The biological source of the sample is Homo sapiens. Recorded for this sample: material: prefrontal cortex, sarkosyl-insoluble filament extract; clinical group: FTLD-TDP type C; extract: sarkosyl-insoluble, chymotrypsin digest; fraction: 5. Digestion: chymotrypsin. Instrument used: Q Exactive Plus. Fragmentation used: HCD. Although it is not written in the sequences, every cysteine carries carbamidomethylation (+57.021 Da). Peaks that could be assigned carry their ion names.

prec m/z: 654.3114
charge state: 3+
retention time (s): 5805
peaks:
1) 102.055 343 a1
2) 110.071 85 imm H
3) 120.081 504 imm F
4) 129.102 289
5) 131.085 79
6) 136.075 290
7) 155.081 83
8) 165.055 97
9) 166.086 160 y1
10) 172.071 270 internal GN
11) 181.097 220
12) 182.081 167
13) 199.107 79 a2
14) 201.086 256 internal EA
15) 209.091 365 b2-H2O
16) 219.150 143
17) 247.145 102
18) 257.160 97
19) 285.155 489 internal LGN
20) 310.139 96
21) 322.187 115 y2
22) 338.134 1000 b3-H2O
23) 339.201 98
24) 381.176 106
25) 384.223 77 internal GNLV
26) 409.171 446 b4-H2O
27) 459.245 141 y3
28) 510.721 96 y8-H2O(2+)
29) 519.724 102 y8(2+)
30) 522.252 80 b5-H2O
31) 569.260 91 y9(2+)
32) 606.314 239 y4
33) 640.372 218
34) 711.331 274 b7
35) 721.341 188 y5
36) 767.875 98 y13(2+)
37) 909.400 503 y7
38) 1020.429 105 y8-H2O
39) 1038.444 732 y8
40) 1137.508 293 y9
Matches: {"EPEALGNLVEGMDFHRF": 0.99}
Modified residues: none; Precursor error: -1.3 ppm; Precursor neutral mass: 1959.912 Da